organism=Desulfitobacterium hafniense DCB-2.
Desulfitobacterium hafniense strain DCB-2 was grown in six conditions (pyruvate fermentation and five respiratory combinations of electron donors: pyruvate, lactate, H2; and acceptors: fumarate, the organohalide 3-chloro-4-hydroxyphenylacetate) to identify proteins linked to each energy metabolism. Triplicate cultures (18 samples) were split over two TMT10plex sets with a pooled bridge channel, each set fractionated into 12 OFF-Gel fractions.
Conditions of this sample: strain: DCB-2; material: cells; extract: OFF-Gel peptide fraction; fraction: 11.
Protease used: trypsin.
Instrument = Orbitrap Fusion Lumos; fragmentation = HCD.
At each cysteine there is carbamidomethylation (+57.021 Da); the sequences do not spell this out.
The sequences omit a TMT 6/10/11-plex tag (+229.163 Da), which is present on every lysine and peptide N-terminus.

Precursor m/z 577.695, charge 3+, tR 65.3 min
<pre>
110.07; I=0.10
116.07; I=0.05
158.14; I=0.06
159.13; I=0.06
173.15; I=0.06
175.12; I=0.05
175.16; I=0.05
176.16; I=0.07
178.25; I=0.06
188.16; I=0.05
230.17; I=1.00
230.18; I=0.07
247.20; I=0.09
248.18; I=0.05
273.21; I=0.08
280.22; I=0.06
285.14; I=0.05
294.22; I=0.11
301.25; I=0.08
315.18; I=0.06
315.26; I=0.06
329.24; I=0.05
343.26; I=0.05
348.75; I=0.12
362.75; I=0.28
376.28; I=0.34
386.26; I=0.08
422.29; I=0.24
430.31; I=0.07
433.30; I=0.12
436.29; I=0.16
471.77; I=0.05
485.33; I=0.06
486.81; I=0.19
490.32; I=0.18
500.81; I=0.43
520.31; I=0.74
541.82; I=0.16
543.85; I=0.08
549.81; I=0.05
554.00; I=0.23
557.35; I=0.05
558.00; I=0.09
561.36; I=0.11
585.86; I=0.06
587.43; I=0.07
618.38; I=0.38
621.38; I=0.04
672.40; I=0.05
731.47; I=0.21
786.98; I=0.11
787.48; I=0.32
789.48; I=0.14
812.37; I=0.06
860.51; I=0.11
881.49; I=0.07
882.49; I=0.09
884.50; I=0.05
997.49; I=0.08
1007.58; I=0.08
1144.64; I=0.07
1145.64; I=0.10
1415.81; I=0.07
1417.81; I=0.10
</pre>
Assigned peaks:
376.28,y1 +K
433.30,y2 +G
490.32,y3 +G
561.36,y4 +A
618.38,y5 +G
731.47,y6 +I
860.51,y7 +E
1007.58,y8 +F
1144.64,y9 +H
587.43,b1 +K
294.22,b1^2
362.75,b2^2 +H
436.29,b3^2 +F
500.81,b4^2 +E
557.35,b5^2 +I
585.86,b6^2 +G
621.38,b7^2 +A
110.07,Imm-H
230.17,intact tag
Proposed sequence: KHFEIGAGGK
Certainty: firm, 99%
Alternative assignments: none
Modifications: only the fixed ones
Chemical formula: C71[13C]12H134N17[15N]3O19
Monoisotopic mass: 1730.0448 Da
Matched intensity: 46%
Bonds covered: 9 of 9
Protein: Nitroreductase (Dhaf_2131, B8FS29)
Residues: 214-223
Stretches of unproven order: none